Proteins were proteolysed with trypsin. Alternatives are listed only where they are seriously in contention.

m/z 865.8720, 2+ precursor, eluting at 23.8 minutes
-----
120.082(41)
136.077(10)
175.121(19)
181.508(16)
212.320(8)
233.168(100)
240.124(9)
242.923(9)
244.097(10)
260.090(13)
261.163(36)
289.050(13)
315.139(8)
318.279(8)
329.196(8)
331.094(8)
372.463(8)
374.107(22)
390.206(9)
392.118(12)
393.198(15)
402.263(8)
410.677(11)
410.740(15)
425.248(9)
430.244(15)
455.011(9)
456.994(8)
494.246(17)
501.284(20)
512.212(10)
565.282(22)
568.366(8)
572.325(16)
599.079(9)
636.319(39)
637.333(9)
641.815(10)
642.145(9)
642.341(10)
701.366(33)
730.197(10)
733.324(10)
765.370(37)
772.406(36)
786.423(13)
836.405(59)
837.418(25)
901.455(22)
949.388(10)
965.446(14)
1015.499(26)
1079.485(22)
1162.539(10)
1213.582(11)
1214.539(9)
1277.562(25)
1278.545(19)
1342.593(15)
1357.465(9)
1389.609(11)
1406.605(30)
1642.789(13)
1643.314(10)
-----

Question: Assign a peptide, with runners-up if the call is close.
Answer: {"FIEDM[+15.9949]NEAEAATAM[+15.9949]R": 0.99}

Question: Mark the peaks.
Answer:
mz,ion
120.082,imm(F)
175.121,y1
233.168,a2
261.163,b2
329.196,y3-CH4SO
374.107,int(EDM[+15.9949]-H2O)
390.206,b3
392.118,int(EDM[+15.9949])
393.198,y3
430.244,y4-CH4SO
494.246,y4
501.284,y5-CH4SO
565.282,y5
572.325,y6-CH4SO
636.319,y6
701.366,y7-CH4SO
765.370,y7
772.406,y8-CH4SO
836.405,y8
901.455,y9-CH4SO
949.388,b8-NH3
965.446,y9
1015.499,y10-CH4SO
1079.485,y10
1162.539,y11-CH4SO
1277.562,y12-CH4SO
1406.605,y13-CH4SO